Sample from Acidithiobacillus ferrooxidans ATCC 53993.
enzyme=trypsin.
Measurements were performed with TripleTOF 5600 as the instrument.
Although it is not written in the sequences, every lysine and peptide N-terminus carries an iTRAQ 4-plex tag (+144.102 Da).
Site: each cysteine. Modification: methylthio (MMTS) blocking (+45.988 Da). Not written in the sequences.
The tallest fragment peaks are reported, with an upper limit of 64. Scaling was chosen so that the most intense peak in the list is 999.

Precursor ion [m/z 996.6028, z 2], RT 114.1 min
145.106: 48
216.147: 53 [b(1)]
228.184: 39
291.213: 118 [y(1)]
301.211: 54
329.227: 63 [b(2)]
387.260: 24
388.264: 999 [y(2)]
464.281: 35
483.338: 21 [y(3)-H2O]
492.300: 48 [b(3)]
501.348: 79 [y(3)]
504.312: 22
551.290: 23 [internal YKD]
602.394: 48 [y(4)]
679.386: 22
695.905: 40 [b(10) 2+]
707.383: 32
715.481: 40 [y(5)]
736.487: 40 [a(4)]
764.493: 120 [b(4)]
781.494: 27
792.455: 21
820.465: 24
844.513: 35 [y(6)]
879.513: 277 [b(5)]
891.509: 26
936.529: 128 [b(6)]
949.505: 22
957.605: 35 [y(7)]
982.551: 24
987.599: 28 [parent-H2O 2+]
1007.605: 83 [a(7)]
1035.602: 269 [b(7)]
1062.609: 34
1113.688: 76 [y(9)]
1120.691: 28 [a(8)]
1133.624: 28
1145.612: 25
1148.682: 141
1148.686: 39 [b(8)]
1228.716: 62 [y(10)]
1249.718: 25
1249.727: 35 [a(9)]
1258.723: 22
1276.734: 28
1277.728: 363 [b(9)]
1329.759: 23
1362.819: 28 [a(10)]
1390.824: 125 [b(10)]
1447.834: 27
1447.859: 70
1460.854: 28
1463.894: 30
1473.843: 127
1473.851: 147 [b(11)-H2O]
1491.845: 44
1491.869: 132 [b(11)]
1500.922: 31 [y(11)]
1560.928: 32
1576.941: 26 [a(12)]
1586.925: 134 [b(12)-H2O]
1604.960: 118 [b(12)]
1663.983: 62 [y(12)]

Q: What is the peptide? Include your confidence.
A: AIYKDGVLELTLPK - almost certain, 99%

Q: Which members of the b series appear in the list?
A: b1, b2, b3, b4, b5, b6, b7, b8, b9, b10, b11 and b12.

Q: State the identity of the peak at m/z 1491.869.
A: Ion b(11) is the peak at m/z 1491.869: the first 11 residues (AIYKDGVLELT), charge 1+.